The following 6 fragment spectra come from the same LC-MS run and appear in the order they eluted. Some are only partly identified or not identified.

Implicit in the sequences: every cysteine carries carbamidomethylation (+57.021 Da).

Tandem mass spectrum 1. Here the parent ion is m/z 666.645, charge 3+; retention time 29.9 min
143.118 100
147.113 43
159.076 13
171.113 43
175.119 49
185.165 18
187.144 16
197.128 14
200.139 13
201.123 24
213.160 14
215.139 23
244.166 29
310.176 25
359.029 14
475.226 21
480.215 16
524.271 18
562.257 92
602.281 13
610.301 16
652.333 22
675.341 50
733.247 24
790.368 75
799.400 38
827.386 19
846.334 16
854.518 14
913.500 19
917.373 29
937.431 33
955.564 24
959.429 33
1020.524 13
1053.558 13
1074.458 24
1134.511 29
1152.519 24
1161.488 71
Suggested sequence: GTGGVDTASVGGTFDISNADR via the M+1 peak
Confidence: 0.90
Alternative assignments: none found
Mods: none
Residues whose order the peaks leave open: G1-T2, G3-V10, G11-T13, N18-D20
Peak assignments: 175.119 y1 | 475.226 y4 | 562.257 y5 | 675.341 y6 | 790.368 y7 | 937.431 y8 | 1152.519 y11 | 159.076 b2 | 1134.511 y11-H2O | 827.386 b10-H2O

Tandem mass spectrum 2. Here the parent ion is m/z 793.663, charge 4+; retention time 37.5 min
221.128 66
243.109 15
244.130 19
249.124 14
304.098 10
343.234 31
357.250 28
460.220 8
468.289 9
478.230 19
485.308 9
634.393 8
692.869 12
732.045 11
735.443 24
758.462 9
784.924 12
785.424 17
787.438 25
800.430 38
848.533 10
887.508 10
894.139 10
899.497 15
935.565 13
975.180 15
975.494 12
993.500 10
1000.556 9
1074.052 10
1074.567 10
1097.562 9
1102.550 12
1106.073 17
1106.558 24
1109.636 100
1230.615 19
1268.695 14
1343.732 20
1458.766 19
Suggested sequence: TFNQVEIKPEM[+15.9949]VGHYLGEFSITYKPVK via the M+1 peak
Confidence: 0.80
Alternative assignments: another sequence or form, probability 0.20
Peak assignments: 343.234 y3 | 634.393 y5 | 735.443 y6 | 848.533 y7 | 935.565 y8 | 468.289 y8(2+) | 1268.695 y11 | 1106.073 y19(2+) | 894.139 y23(3+) | 249.124 b2 | 1097.562 y19-NH3(2+) | 221.128 a2

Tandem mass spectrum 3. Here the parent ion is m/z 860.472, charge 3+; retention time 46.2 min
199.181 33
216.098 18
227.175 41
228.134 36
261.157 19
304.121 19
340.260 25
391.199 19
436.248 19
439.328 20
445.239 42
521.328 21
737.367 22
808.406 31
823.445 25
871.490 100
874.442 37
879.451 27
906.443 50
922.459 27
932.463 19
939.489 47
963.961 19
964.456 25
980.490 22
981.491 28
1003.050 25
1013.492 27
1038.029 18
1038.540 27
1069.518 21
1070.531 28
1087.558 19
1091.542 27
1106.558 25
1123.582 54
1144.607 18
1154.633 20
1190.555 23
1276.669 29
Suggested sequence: GNVGFVFTKEELTDVRDLILANK via the M+1 peak
Confidence: 0.50
Alternative assignments: another sequence or form, probability 0.50
Peak assignments: 261.157 y2 | 521.328 y9(2+) | 1003.050 y17(2+) | 1154.633 y20(2+)

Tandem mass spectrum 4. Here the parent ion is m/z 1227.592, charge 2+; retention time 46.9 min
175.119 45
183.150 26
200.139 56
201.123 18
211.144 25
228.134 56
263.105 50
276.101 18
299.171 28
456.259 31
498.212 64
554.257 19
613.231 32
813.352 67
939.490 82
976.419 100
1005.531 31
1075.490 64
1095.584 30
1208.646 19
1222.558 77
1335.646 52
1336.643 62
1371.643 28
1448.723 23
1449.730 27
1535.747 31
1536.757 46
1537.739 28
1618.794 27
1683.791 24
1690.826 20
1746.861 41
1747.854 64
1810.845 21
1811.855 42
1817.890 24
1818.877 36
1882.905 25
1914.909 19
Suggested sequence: NIASGGAAGAM[+15.9949]SLLFVYSLDYCR via the M+2 peak
Confidence: 0.99
Alternative assignments: none found
Mods: oxidation on M11
Residues whose order the peaks leave open: N1-I2, S4-A8, G9-M11, S18-L19, Y21-C22
Peak assignments: 175.119 y1 | 498.212 y3 | 613.231 y4 | 813.352 y6 | 976.419 y7 | 1075.490 y8 | 1222.558 y9 | 1335.646 y10 | 1448.723 y11 | 1535.747 y12 | 1810.845 y15 | 228.134 b2 | 299.171 b3 | 1618.794 y13-CH4SO | 1746.861 y15-CH4SO | 1817.890 y16-CH4SO | 554.257 b7-NH3 | 200.139 a2 | 201.123 internal-SL | 276.101 internal-GAM[+15.9949] | 1336.643 y10 iso1 | 1449.730 y11 iso1 | 1536.757 y12 iso1 | 1747.854 y15-CH4SO iso1 | 1811.855 y15 iso1

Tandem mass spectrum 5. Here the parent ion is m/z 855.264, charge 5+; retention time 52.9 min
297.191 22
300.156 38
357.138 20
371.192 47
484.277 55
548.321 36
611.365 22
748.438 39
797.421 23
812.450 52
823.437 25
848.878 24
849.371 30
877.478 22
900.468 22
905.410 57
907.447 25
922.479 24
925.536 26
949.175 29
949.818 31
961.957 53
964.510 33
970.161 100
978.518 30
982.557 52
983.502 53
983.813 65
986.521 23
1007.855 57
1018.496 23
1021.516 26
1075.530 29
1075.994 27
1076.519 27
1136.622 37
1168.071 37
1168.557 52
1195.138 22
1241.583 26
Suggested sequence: TGKPLSVELGPGILGSIFDGIQRPLKDINEM[+15.9949]TESIYIPR via the M+2 peak
Confidence: 0.85
Alternative assignments: another sequence or form, probability 0.15
Mods: oxidation on M31
Residues whose order the peaks leave open: T1-E8, P11-G12, G15-D19, G20-M31, S34-I35, Y36-R39
Peak assignments: 548.321 y4 | 748.438 y6 | 877.478 y7 | 978.518 y8 | 1195.138 y20(2+) | 970.161 y25(3+) | 1007.855 y26(3+) | 812.450 b8 | 925.536 b9 | 982.557 b10 | 1136.622 b12 | 300.156 internal-ELG

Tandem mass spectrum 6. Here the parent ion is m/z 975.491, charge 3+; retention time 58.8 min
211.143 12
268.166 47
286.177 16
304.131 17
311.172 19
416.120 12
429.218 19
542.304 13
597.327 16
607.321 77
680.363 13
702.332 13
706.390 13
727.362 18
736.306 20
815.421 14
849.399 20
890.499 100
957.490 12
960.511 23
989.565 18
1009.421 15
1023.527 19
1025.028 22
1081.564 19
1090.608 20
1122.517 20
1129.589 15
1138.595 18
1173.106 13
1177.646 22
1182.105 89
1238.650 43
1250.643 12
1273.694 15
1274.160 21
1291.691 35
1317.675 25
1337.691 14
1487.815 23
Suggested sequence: FCPM[+15.9949]AIICIISN[+0.9840]PVNSTVPIASEVFK
Confidence: 0.65
Alternative assignments: FCPM[+15.9949]AIICIISNPVNSTVPIASEVFK via the M+1 peak, probability 0.25
A deamidated peptide is hard to tell from a heavier isotope of the unmodified one.
Peak assignments, assuming the first: 680.363 y6 | 890.499 y8 | 989.565 y9 | 1090.608 y10 | 1177.646 y11 | 1291.691 y12 | 1487.815 y14 | 736.306 b6 | 849.399 b7 | 1009.421 b8 | 1122.517 b9 | 1273.694 y12-H2O | 311.172 internal-PVN | 429.218 internal-PM[+15.9949]AI | 542.304 internal-PM[+15.9949]AII | 597.327 internal-PIASEV | 702.332 internal-PM[+15.9949]AIIC

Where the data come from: Sample: Pocillopora acuta. Sample conditions: material: whole larvae (pool of 10); time: stage 4 settler. Protein cleavage by trypsin. Peptides were fragmented with HCD and the spectra were recorded on Q Exactive HF.